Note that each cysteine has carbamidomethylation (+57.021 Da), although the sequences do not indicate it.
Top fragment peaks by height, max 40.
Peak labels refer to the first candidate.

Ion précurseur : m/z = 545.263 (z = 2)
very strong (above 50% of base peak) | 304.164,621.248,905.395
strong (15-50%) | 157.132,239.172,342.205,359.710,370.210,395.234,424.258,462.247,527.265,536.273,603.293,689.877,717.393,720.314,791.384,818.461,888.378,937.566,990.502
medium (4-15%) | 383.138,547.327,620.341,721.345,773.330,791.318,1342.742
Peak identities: 304.164 y2, 621.248 y5, 720.314 y6, 905.395 y8, 370.210 b4, 773.330 y7-H2O, 888.378 y8-NH3, 157.132 a2
Peptide: ALNAVSDDER
P(correct): 85%
Elemental formula: C43H72N14O19 | Explained intensity: 49% | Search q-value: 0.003 | Observed mass: 1088.511 Da | Residues whose order the peaks leave open: A1-L2, N3-A4, S6-D8, E9-R10

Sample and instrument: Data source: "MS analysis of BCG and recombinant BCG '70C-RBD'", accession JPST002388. Experimental condition: organism: Mycobacterium bovis BCG; medium: Sauton medium; extract: SDS-PAGE gel band, in-gel trypsin digest. Protein cleavage by trypsin. Instrument: TripleTOF 5600.